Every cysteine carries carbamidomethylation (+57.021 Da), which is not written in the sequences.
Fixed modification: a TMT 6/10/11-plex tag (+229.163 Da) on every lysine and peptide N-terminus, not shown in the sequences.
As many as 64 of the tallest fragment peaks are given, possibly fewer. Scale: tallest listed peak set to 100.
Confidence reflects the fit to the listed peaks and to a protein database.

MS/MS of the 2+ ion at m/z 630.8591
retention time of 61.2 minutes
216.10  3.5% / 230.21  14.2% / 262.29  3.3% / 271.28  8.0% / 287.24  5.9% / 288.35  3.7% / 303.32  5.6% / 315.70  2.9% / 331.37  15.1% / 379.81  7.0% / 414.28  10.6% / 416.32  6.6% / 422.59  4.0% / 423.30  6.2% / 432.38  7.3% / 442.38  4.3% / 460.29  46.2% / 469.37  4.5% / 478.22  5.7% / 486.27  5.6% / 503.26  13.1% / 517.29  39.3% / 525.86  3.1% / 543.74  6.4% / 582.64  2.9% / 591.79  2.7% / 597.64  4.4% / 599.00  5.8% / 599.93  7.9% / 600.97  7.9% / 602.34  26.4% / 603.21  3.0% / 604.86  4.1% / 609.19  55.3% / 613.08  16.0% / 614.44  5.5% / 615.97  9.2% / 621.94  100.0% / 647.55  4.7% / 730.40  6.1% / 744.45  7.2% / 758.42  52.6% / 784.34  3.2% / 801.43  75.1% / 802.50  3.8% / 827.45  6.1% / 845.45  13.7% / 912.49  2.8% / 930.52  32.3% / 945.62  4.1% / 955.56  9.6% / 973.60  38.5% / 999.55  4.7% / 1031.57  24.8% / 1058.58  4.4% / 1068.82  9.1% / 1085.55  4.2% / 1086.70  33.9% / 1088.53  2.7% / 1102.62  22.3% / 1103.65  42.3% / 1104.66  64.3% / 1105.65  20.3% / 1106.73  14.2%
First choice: TEGLQSQLR
Certainty: 0.99
Not ruled out: nothing close
PTMs: only the fixed ones
Formula: C50[13C]4H94N15[15N]O18
Theoretical neutral mass: 1259.7037 Da
Precursor mass error: -0.0 ppm
Intensity explained: 57%
Cleavages seen: 7 of 8
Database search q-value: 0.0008
Protein match: Uncharacterized protein (PAPYR_5296, A0ABQ8UHS0)
Position in protein: 1836-1844
Protein's organism: Paratrimastix pyriformis
Measured neutral mass: 1259.704 Da
Identified fragments:
271.28: y2-17
303.32: a1
331.37: b1
416.32: y3
432.38: a2
442.38: b2-18
460.29: b2
486.27: y4-17
503.26: y4
517.29: b3
602.34: a4
621.94: parent-18^2
730.40: a5
744.45: y6
758.42: b5
801.43: y7
802.50: y7 isotope
827.45: b6-18
845.45: b6
912.49: y8-18
930.52: y8
955.56: b7-18
973.60: b7
1058.58: a8
1086.70: b8

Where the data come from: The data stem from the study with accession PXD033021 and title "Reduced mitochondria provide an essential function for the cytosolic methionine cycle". The sample was obtained from Paratrimastix pyriformis. Sample conditions: material: cells; tmt channels: differential centrifugation subcellular fractions (LOPIT). Cleaved with trypsin. Precursors were fragmented using CID; instrument: Orbitrap Fusion. Fragment m/z values are accurate only to about 0.5.